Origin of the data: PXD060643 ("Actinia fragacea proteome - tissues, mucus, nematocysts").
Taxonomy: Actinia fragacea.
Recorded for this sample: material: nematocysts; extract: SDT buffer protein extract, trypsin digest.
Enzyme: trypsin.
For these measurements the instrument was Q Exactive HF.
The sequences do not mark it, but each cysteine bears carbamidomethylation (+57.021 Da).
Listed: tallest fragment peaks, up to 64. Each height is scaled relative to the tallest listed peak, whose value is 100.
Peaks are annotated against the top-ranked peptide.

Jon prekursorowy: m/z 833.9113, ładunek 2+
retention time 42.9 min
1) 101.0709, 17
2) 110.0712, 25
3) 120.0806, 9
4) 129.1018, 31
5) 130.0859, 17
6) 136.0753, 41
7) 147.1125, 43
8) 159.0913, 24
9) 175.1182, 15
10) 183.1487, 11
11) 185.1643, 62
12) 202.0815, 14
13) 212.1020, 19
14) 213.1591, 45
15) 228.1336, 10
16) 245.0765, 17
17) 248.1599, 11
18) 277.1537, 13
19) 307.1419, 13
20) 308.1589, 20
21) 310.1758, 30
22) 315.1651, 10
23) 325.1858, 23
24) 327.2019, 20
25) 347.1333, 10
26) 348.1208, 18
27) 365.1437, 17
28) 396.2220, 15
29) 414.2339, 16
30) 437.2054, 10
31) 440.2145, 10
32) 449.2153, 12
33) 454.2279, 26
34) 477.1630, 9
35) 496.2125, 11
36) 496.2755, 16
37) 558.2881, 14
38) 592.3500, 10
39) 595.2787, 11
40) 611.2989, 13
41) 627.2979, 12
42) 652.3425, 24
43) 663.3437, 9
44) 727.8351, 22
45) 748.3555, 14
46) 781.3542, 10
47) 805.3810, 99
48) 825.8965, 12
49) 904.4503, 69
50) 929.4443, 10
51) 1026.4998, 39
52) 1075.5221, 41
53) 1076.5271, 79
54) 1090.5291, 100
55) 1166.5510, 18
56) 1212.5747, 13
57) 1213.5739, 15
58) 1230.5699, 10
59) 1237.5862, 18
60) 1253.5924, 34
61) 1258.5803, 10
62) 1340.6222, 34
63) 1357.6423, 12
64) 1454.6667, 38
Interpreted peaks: 147.1125 y1 +K, 310.1758 y2 +Y, 496.2755 y4 +SV, 611.2989 y5 +D, 748.3555 y6 +H, 805.3810 y7 +G, 904.4503 y8 +V, 1090.5291 y9 +W, 1253.5924 y10 +Y, 627.2979 y10++, 1340.6222 y11 +S, 1454.6667 y12 +N, 727.8351 y12++, 213.1591 b2 +VL, 327.2019 b3 +N, 414.2339 b4 +S, 1258.5803 b11, 1357.6423 b12 +V, 129.1018 y1-H2O, 130.0859 y1-NH3, 396.2220 b4-H2O, 185.1643 a2, 202.0815 internal NS, 228.1336 internal LN, 315.1651 internal LNS, 347.1333 internal NSY-H2O, 365.1437 internal NSY, 449.2153 internal YWV, 110.0712 imm. H, 136.0753 imm. Y, 159.0913 imm. W
Match: VLNSYWVGHDSVYK
Probability: 99%
Modifications: none
Calculated monoisotopic mass: 1665.8151 Da
Matched intensity: 61%
Backbone bonds with an ion: 12 of 13
From protein: Ribosomal protein L15 (LOC116306391, A0A6P8J417)
Measured neutral mass: 1665.808 Da
Order not fixed by the main ion series: V1-L2